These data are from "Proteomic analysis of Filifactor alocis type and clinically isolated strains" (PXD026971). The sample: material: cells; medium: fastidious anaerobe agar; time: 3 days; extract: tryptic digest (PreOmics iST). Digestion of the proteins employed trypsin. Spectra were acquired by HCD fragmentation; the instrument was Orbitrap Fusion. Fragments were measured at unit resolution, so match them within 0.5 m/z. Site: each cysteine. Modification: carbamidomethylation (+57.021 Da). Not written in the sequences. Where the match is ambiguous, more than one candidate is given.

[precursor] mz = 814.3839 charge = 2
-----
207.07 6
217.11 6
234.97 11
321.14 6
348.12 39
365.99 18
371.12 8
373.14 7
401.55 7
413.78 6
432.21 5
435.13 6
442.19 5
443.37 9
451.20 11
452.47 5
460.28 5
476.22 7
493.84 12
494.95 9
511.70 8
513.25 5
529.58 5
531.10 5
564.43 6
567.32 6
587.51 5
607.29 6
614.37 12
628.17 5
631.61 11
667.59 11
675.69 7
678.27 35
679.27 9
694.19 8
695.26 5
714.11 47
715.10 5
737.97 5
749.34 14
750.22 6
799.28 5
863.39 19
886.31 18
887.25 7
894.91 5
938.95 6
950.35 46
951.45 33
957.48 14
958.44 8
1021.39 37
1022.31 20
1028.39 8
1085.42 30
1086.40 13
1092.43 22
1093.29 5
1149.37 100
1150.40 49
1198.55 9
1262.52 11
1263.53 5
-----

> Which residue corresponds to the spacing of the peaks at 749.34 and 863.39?
The spacing comes out at 114.05. That corresponds to asparagine (N), residue mass 114.04.

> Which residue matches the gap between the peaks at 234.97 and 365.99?
Here the gap is 131.02, a match for methionine (M) with its residue mass of 131.04.

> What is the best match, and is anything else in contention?
  FSMIGAASNAGGEM(ox)LR | 99%

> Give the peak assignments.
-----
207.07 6 a2
217.11 6 b2-H2O
234.97 11 b2
321.14 6 unassigned
348.12 39 b3-H2O
365.99 18 b3
371.12 8 unassigned
373.14 7 unassigned
401.55 7 unassigned
413.78 6 unassigned
432.21 5 y8^2
435.13 6 y3
442.19 5 unassigned
443.37 9 unassigned
451.20 11 a4
452.47 5 unassigned
460.28 5 unassigned
476.22 7 unassigned
493.84 12 unassigned
494.95 9 unassigned
511.70 8 unassigned
513.25 5 unassigned
529.58 5 unassigned
531.10 5 unassigned
564.43 6 unassigned
567.32 6 unassigned
587.51 5 unassigned
607.29 6 b6
614.37 12 unassigned
628.17 5 unassigned
631.61 11 y13^2
667.59 11 unassigned
675.69 7 unassigned
678.27 35 y6 or b7
679.27 9 unassigned
694.19 8 unassigned
695.26 5 unassigned
714.11 47 unassigned
715.10 5 unassigned
737.97 5 unassigned
749.34 14 y7
750.22 6 y7 iso1
799.28 5 unassigned
863.39 19 y8
886.31 18 unassigned
887.25 7 unassigned
894.91 5 unassigned
938.95 6 unassigned
950.35 46 y9
951.45 33 y9 iso1
957.48 14 unassigned
958.44 8 unassigned
1021.39 37 y10
1022.31 20 y10 iso1
1028.39 8 unassigned
1085.42 30 unassigned
1086.40 13 unassigned
1092.43 22 y11
1093.29 5 y11 iso1
1149.37 100 y12
1150.40 49 y12 iso1
1198.55 9 unassigned
1262.52 11 y13
1263.53 5 y13 iso1
-----

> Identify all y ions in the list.
y3, y7, y8, y9, y10, y11, y12 and y13.